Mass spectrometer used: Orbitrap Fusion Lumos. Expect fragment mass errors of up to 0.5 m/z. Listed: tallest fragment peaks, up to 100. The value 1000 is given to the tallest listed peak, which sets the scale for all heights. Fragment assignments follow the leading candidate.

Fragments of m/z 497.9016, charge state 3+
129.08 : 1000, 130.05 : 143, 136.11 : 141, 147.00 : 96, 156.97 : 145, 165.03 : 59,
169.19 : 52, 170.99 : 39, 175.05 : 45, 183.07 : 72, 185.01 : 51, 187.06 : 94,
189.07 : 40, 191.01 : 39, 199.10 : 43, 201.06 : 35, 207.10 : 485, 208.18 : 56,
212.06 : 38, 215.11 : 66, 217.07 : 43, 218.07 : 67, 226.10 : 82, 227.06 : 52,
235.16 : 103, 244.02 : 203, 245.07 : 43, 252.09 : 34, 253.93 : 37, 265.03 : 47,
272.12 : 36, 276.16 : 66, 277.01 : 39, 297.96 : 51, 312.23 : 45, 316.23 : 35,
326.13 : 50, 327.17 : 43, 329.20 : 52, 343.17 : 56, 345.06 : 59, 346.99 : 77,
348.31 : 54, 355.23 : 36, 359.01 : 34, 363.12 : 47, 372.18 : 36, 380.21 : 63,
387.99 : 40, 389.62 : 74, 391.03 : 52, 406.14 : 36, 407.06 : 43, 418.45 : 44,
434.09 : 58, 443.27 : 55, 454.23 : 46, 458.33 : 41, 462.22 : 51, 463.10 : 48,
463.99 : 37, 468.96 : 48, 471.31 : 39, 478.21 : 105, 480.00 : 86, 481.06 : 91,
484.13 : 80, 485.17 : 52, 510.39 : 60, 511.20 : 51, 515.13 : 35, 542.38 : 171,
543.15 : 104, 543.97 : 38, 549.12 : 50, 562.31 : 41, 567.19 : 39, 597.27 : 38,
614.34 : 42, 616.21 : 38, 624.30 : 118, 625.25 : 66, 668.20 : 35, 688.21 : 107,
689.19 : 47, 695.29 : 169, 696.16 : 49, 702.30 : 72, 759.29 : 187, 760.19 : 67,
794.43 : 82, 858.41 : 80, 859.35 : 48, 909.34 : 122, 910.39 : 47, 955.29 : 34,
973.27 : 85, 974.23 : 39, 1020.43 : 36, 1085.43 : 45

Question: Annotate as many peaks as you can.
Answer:
a2 or y1-H2O	129.08
y1	147.00
b2	156.97
y2-NH3	201.06
y2	218.07
b3-H2O	226.10
b3	244.02
b4	391.03
y9-H2O++	478.21
y4	484.13
y10-H2O++	542.38
y12++	668.20
y6	688.21
y6 M+1	689.19
y7	759.29
y7 M+1	760.19
y8	858.41
y8 M+1	859.35
y9	973.27
y9 M+1	974.23

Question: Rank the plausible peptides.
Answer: GVSFQDVAGM[+15.9949]HEAK (prob. 99%)

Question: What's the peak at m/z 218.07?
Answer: m/z 218.07 is y2: the last 2 residues (AK), charge 1+.

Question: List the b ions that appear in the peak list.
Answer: b2, b3 and b4.

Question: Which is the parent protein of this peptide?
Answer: Mitochondrial inner membrane m-AAA protease component paraplegin (Spg7, Q7TT47), residues 305 to 318.

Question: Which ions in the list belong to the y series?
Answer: y1, y2, y4, y6, y7, y8, y9 and y12.